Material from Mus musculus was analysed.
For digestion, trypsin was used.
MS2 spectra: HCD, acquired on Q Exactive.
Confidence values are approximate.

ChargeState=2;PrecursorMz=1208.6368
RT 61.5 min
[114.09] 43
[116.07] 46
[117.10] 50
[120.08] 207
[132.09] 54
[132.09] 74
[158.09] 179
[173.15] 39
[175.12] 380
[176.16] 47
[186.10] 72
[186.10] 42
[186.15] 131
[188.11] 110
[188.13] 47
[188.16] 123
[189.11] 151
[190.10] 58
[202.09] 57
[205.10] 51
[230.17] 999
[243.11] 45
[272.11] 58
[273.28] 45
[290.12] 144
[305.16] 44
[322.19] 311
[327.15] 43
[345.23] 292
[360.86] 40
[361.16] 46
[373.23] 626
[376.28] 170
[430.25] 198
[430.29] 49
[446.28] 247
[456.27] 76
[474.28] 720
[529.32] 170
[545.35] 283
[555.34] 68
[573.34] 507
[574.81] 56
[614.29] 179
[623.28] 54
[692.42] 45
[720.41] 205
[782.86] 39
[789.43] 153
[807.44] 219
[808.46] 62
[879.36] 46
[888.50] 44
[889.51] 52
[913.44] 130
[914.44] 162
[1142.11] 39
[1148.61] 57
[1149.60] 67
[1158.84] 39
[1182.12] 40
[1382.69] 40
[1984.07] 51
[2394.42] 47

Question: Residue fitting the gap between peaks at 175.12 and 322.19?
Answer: The gap equals 147.07 and corresponds to phenylalanine (F), which has a residue mass of 147.07.

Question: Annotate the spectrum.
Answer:
175.12 y1 +R
322.19 y2 +F
614.29 y4 +YE
913.44 y7 +GLE
1382.69 y11
373.23 b1 +(tmt)-E(me)
474.28 b2 +T
573.34 b3 +V
720.41 b4 +F
807.44 b5 +S
1148.61 b8 +VQN
158.09 y1-NH3
305.16 y2-NH3
456.27 b2-H2O
555.34 b3-H2O
789.43 b5-H2O
888.50 b6-H2O
345.23 a1
446.28 a2
545.35 a3
692.42 a4
243.11 int QN
120.08 imm F
230.17 cleaved tag
1149.60 b8 isotope

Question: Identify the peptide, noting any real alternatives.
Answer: (tmt)-E(me)TVFSVQNLIEGLEYEFR
Reliability: very likely, 90%

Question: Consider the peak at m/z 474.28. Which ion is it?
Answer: m/z 474.28, ion b2, the first 2 residues (ET), charge 1+.

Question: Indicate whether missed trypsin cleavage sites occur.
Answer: The peptide contains none.